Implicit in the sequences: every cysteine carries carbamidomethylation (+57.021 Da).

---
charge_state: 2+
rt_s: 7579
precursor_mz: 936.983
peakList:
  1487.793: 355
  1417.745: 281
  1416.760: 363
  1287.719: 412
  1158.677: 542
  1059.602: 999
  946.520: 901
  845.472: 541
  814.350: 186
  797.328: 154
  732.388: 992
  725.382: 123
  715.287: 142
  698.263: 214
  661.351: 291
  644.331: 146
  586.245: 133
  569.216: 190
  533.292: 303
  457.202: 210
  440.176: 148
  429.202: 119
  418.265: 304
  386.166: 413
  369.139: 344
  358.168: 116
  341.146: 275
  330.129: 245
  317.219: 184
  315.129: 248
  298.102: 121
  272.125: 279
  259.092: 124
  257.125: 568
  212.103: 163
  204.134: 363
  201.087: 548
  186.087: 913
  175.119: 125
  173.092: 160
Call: ANAEAEEVLTLAQDTLGK
Confidence: 99%
Next best: none found
Molecular formula: C79H133N21O31
Monoisotopic mass: 1871.9476 Da
Share of listed intensity explained: 89%
Protein: Universal stress protein family protein (SPO3527, Q5LMN6)
Species: Ruegeria pomeroyi
Stretches of unproven order: A1-N2, G17-K18
Fragment assignments:
ion	m/z
internal AE-CO	173.092
b2	186.087
internal AE	201.087
y2	204.134
b3	257.125
internal EE	259.092
internal AEA	272.125
internal NAE	315.129
y3	317.219
internal EAE	330.129
b4-NH3	369.139
b4	386.166
y4	418.265
b5-NH3	440.176
b5	457.202
y5	533.292
b6-NH3	569.216
b6	586.245
y6	661.351
b7-NH3	698.263
b7	715.287
y7	732.388
b8-NH3	797.328
b8	814.350
y8	845.472
y9	946.520
y10	1059.602
y11	1158.677
y12	1287.719
y13	1416.760
y14	1487.793

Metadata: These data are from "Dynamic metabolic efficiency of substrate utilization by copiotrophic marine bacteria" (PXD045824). Species in the dataset: Alteromonas macleodii and Ruegeria pomeroyi DSS-3. Sample details: strain: DSS-3; material: cells; medium: acetate. Peptides were produced with trypsin as the protease. The experiment used Orbitrap Fusion as its mass spectrometer.